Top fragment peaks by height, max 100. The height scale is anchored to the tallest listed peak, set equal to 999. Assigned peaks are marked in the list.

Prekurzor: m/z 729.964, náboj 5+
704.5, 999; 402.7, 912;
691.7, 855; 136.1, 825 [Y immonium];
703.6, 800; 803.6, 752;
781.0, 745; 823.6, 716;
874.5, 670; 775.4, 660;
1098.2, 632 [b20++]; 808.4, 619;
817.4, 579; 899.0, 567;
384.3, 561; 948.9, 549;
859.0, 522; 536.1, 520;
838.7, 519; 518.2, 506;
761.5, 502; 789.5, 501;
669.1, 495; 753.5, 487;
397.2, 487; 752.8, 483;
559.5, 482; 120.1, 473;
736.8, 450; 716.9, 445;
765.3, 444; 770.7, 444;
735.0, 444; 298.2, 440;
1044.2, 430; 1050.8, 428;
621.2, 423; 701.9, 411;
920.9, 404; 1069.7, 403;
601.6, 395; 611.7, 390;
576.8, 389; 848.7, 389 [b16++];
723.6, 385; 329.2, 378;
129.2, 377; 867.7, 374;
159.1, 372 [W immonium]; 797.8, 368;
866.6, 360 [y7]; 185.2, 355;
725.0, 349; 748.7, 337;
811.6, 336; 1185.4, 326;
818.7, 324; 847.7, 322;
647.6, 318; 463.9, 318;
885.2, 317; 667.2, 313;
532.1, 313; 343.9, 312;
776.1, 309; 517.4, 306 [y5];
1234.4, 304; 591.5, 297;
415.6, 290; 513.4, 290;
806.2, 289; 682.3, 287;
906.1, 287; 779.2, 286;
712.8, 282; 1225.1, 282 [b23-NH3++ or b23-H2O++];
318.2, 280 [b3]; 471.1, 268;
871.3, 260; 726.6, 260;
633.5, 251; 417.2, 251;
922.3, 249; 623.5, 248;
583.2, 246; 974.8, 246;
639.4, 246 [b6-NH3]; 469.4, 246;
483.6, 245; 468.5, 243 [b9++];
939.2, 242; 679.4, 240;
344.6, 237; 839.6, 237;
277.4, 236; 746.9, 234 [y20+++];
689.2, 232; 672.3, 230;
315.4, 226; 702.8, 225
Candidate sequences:
* ETSLKPAAHLTC(cam)VDATKEEIDGVVQSYWDAGVR	90%
Mods: carbamidomethylation on C12 | Calculated monoisotopic mass: 3644.7781 Da | Backbone bonds with an ion: 7 of 32 | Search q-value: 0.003 | From protein: Methylenetetrahydrofolate reductase (Mchl_1881, B7KV73) | Protein positions: 74-106 | Taxon: Methylorubrum extorquens | Observed mass: 3644.784 Da

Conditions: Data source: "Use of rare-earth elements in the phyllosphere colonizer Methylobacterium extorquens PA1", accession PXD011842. The sample originates from Methylorubrum extorquens PA1. Enzyme used for proteolysis: trypsin. Instrument used: Orbitrap Fusion. Fragmentation used: HCD. The fragment scans are low resolution (about ±0.5 m/z).